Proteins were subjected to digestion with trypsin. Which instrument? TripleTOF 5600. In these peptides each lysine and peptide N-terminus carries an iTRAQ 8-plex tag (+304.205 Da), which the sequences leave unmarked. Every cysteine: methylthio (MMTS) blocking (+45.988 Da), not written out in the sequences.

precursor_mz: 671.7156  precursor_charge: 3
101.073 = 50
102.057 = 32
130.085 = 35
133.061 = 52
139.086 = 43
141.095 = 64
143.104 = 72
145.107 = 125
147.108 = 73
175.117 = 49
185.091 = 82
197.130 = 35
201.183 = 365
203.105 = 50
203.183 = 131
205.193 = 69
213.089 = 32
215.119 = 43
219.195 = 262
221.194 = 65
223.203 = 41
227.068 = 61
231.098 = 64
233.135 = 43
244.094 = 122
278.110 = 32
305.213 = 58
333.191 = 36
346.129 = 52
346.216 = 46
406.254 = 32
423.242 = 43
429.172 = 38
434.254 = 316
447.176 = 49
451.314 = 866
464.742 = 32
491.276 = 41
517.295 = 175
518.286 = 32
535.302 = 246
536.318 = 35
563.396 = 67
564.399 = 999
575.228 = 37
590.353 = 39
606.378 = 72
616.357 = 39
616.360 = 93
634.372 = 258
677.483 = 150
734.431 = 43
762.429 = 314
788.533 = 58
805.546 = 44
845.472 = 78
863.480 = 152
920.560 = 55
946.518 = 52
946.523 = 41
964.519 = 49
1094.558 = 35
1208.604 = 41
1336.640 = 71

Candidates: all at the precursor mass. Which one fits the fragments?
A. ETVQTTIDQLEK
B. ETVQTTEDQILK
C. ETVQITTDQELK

Choose B, ETVQTTEDQILK. Matches among the b and y ions: 7 for A, 13 for B and 6 for C.

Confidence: confident
Peaks accounted for: internal TE at 231.098 | internal DQ at 244.094 | cleaved tag at 305.213 | a1 at 406.254 | b1 at 434.254 | y1 at 451.314 | b2-H2O at 517.295 | b2 at 535.302 | y2 at 564.399 | a3 at 606.378 | b3-H2O at 616.360 | b3 at 634.372 | y3 at 677.483 | a4 at 734.431 | b4 at 762.429 | y4-NH3 at 788.533 | y4 at 805.546 | b5-H2O at 845.472 | b5 at 863.480 | y5 at 920.560 | b6-H2O at 946.518 | b6 at 964.519 | b8 at 1208.604 | b9 at 1336.640